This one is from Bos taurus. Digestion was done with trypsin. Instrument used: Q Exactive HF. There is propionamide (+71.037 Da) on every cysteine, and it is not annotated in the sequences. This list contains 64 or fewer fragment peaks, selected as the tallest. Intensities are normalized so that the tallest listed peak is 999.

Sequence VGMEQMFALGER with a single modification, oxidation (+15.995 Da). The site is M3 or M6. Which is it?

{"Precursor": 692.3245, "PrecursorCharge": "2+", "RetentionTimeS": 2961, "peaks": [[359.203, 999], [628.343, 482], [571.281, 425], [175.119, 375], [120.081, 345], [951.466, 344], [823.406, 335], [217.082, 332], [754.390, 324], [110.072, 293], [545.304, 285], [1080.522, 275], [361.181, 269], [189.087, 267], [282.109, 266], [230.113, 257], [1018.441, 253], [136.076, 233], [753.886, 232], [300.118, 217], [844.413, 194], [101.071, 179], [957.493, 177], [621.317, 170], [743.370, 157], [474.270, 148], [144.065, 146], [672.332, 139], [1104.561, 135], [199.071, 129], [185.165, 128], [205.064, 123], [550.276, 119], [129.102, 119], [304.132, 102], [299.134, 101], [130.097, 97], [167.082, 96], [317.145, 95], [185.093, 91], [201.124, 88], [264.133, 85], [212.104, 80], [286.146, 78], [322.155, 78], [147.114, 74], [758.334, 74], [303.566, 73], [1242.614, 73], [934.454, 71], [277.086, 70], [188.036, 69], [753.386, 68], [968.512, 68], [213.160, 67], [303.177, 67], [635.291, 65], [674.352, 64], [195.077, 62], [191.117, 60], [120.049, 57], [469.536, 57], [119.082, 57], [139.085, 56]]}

The evidence from y7+ at 823.406, y8+ at 951.466 and y9+ at 1080.522 fits M3 and not M6. M3 is the site: VGM[Oxidation]EQMFALGER.

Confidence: near certain
Peak labels:
101.07: immonium Q
120.08: immonium F
129.10: a2+
139.09: b2-H2O+
175.12: y1+
286.15: y2-H2O+
304.13: b3+
361.18: y3+
474.27: y4+
545.30: y5+
674.35: y6-H2O+
823.41: y7+
934.45: y8-NH3+
951.47: y8+
1080.52: y9+